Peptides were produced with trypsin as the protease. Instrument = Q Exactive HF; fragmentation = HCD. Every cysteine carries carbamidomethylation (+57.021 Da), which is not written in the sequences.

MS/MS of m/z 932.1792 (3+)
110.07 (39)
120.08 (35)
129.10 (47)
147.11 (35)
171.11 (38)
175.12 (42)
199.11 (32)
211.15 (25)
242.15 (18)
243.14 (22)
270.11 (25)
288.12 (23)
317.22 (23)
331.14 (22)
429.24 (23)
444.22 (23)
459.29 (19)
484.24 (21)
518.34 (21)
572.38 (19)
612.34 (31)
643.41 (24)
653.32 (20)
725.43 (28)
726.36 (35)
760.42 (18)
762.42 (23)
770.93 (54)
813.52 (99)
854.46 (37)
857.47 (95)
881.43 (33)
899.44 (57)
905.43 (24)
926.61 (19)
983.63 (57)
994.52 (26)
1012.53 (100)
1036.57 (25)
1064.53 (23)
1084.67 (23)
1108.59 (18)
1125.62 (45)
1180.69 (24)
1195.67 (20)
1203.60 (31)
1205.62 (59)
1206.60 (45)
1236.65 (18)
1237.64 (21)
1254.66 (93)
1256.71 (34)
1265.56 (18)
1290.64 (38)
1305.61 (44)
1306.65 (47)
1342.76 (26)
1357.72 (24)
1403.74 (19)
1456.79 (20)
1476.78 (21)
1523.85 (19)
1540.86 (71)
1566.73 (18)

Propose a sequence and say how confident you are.
EGTIKPGDTIIEPTSGNTGIGLALAAAVK, probability 99%

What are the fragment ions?
- y1, 147.11
- y3, 317.22
- y5, 459.29
- y6, 572.38
- y7, 643.41
- y9, 813.52
- y10, 926.61
- y11, 983.63
- y12, 1084.67
- y15, 1342.76
- y17, 1540.86
- y17^2, 770.93
- b3, 288.12
- b9, 899.44
- b10, 1012.53
- b11, 1125.62
- b12, 1254.66
- y1-H2O, 129.10
- y13-H2O, 1180.69
- y17-NH3, 1523.85
- y17-NH3^2, 762.42
- b3-H2O, 270.11
- b9-H2O, 881.43
- b10-H2O, 994.52
- b11-NH3, 1108.59
- b12-H2O, 1236.65
- b12-NH3, 1237.64
- int GI, 171.11
- int PT, 199.11
- int GLA, 242.15
- int IE, 243.14
- int PGDTI, 484.24

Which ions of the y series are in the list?
y1, y3, y5, y6, y7, y9, y10, y11, y12, y15 and y17.

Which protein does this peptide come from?
Cystathionine beta-synthase (CBS, A0A3Q1LSY7), residues 160 to 188.